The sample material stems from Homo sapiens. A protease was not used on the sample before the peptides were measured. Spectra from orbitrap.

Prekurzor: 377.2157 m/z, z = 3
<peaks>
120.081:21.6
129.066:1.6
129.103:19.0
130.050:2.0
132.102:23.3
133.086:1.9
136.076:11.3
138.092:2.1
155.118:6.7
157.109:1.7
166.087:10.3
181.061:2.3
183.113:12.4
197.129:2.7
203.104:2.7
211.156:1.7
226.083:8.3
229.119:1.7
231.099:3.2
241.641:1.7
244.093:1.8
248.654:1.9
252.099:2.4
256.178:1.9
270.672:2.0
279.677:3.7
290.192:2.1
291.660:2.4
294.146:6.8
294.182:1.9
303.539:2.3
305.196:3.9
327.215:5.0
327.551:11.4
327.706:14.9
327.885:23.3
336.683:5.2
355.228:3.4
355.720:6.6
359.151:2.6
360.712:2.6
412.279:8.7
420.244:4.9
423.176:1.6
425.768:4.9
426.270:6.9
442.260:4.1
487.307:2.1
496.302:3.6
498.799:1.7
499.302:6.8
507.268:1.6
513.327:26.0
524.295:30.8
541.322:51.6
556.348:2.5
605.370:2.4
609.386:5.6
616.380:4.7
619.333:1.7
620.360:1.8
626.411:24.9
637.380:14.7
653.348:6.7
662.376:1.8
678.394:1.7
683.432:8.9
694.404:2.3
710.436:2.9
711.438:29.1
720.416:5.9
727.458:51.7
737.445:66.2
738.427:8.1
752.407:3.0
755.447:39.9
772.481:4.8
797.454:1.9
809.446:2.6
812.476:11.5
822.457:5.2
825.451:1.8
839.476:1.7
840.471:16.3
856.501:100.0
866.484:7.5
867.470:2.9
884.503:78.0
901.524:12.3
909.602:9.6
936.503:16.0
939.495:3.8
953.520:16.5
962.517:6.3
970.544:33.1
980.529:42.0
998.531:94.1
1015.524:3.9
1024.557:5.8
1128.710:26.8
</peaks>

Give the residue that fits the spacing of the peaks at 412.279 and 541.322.
The gap comes to 129.043. The residue that fits is glutamate (E), residue mass 129.043.

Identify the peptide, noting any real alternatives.
RVREITENL 99%

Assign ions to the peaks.
m/z 120.08: b2-NH3^2+
m/z 132.10: y1
m/z 203.10: TE-CO internal
m/z 226.08: EN-H2O internal
m/z 229.12: y2-NH3
m/z 231.10: TE internal
m/z 244.09: EN internal
m/z 256.18: b2
m/z 327.71: b5^2+
m/z 412.28: b3
m/z 513.33: a4
m/z 524.30: b4-NH3
m/z 541.32: b4
m/z 637.38: b5-NH3
m/z 727.46: a6
m/z 737.45: b6-H2O
m/z 738.43: b6-NH3
m/z 755.45: b6
m/z 856.50: a7
m/z 866.48: b7-H2O
m/z 867.47: b7-NH3
m/z 884.50: b7
m/z 970.54: a8
m/z 980.53: b8-H2O
m/z 998.53: b8

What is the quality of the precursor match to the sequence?
The error is +0.1 ppm relative to the theoretical m/z of 377.2157.